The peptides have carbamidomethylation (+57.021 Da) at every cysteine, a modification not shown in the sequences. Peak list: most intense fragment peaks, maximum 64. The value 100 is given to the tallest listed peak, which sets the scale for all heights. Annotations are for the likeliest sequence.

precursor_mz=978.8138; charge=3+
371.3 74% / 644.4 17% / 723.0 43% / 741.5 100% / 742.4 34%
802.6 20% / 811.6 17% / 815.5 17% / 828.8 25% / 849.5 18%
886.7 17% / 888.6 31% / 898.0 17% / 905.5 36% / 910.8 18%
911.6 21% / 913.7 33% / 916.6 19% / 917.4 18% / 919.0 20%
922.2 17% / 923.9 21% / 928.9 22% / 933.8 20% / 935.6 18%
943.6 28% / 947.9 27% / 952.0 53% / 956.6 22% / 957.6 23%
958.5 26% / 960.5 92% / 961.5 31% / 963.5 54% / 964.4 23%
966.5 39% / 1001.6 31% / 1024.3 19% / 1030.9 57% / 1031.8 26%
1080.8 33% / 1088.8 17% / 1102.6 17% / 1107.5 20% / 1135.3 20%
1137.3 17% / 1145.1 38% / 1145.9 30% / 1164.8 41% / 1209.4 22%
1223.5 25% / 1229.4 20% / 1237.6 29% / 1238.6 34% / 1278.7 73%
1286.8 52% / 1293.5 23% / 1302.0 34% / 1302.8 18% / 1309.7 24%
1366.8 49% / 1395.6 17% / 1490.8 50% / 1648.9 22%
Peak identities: 644.4 (y5), 741.5 (y6 +P), 371.3 (y6²⁺), 1286.8 (y11), 723.0 (y13²⁺ +GT), 828.8 (y15²⁺ +PD), 1024.3 (y18²⁺ +IYN), 888.6 (b7), 1001.6 (b8 +I), 1164.8 (b9 +Y), 1278.7 (b10 +N), 1490.8 (b12 +PD), 1648.9 (b14 +GT), 1137.3 (b20-H2O²⁺), 913.7 (y8 or y23³⁺), 742.4 (y6 M+1)
Best hit: [Delta:H(2)C(2)]-VARFICDIYNPDGTPFEGDPRNNLK
Estimated confidence: doubtful
Runners-up: none
Measured neutral mass: 2933.420 Da

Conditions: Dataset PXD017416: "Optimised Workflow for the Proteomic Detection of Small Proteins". Species sampled: Bacillus subtilis subsp. subtilis str. 168. Conditions of this sample: strain: 168 trp+; material: cells (intracellular proteins); extract: Lys-C digest; method: LTQ Orbitrap Elite, CID. The experiment used CID for fragmentation. MS2 resolution: low (0.5 m/z tolerance).